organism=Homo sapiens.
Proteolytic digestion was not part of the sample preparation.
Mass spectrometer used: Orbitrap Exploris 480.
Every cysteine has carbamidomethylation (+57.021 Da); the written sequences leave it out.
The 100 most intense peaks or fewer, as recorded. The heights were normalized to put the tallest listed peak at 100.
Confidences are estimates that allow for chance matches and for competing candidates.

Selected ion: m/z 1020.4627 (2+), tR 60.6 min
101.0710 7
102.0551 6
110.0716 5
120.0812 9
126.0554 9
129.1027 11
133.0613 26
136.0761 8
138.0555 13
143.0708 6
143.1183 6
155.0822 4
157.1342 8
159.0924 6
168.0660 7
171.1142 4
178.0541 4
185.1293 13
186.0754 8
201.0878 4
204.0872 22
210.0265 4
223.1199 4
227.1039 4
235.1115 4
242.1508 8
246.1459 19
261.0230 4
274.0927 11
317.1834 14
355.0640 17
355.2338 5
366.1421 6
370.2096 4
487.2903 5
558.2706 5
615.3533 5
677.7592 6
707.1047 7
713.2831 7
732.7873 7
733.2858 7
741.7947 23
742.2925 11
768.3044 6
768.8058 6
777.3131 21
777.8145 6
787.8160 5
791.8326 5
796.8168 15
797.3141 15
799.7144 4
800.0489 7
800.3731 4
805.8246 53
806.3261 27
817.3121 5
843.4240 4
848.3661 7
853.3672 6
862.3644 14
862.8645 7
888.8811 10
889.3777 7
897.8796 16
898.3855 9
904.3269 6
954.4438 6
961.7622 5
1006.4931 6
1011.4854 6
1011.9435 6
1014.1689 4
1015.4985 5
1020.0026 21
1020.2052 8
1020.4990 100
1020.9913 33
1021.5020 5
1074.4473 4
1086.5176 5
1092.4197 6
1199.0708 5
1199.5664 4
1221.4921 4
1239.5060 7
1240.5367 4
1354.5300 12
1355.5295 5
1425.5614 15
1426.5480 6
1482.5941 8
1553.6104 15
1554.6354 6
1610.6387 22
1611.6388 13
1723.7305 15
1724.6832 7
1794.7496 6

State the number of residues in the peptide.
Number of residues: 20.

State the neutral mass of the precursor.
From (m/z − 1.00728) × 2 we get 2038.911 Da.

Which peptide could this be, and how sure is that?
1. DFNSDTHSSTFDAGAGIALN (good)

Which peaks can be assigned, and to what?
110.0716 immonium H, 120.0812 immonium F, 133.0613 y1, 143.1183 internal-GI-CO, 157.1342 internal-IA-CO, 171.1142 internal-GI, 185.1293 internal-IA, 235.1115 a2, 242.1508 internal-AGI, 246.1459 y2, 317.1834 y3, 355.2338 internal-GIAL, 487.2903 y5, 615.3533 y7, 677.7592 b12^2+, 713.2831 b13^2+, 732.7873 b14-H2O^2+, 733.2858 b14-H2O^2+ 13C, 741.7947 b14^2+, 742.2925 b14^2+ 13C, 768.3044 b15-H2O^2+, 768.8058 b15-H2O^2+ 13C, 777.3131 b15^2+, 777.8145 b15^2+ 13C, 796.8168 b16-H2O^2+, 797.3141 b16-H2O^2+ 13C, 805.8246 b16^2+, 806.3261 b16^2+ 13C, 817.3121 b7, 853.3672 b17-H2O^2+, 862.3644 b17^2+, 862.8645 b17^2+ 13C, 888.8811 b18-H2O^2+, 889.3777 b18-H2O^2+ 13C, 897.8796 b18^2+, 898.3855 b18^2+ 13C, 1011.9435 prec-NH3^2+, 1092.4197 b10, 1221.4921 b11-H2O, 1239.5060 b11, 1354.5300 b12, 1355.5295 b12 13C, 1425.5614 b13, 1482.5941 b14, 1553.6104 b15, 1610.6387 b16, 1611.6388 b16 13C, 1723.7305 b17, 1794.7496 b18

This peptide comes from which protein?
Glyceraldehyde-3-phosphate dehydrogenase (GAPDH, P04406), residues 285 to 304.

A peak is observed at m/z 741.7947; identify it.
m/z 741.7947 is identified as b14^2+, representing the first 14 residues (DFNSDTHSSTFDAG), charge 2+.

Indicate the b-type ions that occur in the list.
b7, b10, b11, b12, b13, b14, b15, b16, b17 and b18.

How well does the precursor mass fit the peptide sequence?
theoretical_mz=1020.4507; error=+11.8 ppm.